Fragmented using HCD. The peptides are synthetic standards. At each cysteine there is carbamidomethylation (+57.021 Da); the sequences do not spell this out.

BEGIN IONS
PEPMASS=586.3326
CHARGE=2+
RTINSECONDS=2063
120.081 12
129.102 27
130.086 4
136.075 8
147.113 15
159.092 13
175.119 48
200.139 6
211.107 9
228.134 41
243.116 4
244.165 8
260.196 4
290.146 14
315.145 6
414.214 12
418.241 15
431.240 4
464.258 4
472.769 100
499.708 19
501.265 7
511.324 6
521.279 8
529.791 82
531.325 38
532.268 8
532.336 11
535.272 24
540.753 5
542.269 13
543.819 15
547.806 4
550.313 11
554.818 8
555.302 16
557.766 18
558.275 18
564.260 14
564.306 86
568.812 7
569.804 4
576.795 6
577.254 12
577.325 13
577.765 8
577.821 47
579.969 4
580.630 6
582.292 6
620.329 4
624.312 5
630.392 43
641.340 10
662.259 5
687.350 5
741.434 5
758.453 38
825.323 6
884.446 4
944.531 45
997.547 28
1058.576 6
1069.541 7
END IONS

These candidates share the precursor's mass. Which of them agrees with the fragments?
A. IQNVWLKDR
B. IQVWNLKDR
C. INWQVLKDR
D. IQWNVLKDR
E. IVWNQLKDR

Answer: C
b and y ions matched in the spectrum: 8 for A, 8 for B, 15 for C, 10 for D and 8 for E.

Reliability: 0.99
Assignments:
159.09 → immonium W
175.12 → y1
200.14 → a2
211.11 → b2-NH3
228.13 → b2
290.15 → y2
315.15 → WQ internal
414.21 → b3
418.24 → y3
464.26 → y7-NH3 2+
472.77 → y7 2+
521.28 → y8-NH3 2+
529.79 → y8 2+
531.33 → y4
542.27 → b4
577.33 → precursor-H2O 2+
577.82 → precursor-NH3 2+
624.31 → b5-NH3
630.39 → y5
641.34 → b5
758.45 → y6
944.53 → y7
997.55 → b8
1058.58 → y8